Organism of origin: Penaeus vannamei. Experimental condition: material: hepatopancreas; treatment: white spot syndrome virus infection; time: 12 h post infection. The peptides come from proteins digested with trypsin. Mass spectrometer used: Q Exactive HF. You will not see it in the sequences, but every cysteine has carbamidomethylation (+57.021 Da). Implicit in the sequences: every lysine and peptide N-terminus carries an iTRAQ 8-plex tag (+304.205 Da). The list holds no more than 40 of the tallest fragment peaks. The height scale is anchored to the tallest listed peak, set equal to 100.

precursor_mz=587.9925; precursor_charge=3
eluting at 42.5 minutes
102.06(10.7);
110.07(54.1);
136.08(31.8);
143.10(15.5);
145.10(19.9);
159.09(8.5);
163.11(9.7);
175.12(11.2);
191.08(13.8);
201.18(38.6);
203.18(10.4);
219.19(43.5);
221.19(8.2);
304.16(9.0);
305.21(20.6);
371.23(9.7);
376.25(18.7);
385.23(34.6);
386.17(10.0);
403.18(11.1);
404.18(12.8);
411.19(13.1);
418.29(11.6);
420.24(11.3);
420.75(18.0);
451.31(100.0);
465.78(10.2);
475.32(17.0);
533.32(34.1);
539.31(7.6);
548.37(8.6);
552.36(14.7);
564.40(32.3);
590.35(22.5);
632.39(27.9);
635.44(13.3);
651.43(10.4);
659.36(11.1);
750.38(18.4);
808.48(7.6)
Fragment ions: imm E (102.06), intact tag (305.21), b1 (376.25), y1 (451.31), b2 (475.32), y2 (564.40), b3 (590.35), y3 (635.44), b4 (750.38)
Interpretation: AVDCFTEAIK (confidence 0.99)
Error: -2.0 ppm | Explained intensity: 32% | Neutral mass: 1760.956 Da